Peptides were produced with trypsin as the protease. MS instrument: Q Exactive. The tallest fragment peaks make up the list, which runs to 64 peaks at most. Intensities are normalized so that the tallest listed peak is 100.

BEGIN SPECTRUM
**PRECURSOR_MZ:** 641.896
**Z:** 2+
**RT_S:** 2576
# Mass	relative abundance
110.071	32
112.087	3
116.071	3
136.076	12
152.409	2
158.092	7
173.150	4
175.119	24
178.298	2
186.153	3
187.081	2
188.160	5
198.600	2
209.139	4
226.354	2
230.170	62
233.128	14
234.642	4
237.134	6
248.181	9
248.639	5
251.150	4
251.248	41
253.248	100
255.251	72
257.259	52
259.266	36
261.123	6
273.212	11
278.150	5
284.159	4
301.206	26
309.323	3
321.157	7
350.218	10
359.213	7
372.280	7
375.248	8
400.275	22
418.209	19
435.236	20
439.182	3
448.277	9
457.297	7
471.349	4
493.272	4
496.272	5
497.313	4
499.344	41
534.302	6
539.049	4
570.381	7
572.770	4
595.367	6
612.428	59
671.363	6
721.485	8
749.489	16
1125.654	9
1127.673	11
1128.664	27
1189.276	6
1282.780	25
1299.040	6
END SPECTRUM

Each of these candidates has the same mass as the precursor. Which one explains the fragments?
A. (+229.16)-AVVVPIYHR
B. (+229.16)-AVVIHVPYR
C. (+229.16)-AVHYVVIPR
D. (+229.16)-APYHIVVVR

The answer is B.

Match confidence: very high, 99%
Ions assigned: 175.119 [y1], 435.236 [y3], 534.302 [y4], 671.363 [y5], 301.206 [b1], 400.275 [b2], 499.344 [b3], 612.428 [b4], 749.489 [b5], 375.248 [b5^2], 158.092 [y1-NH3], 321.157 [y2-NH3], 418.209 [y3-NH3], 273.212 [a1], 372.280 [a2], 471.349 [a3], 1282.780 [prec], 350.218 [VIH internal], 110.071 [immonium H], 112.087 [immonium R-NH3], 136.076 [immonium Y], 230.170 [intact tag]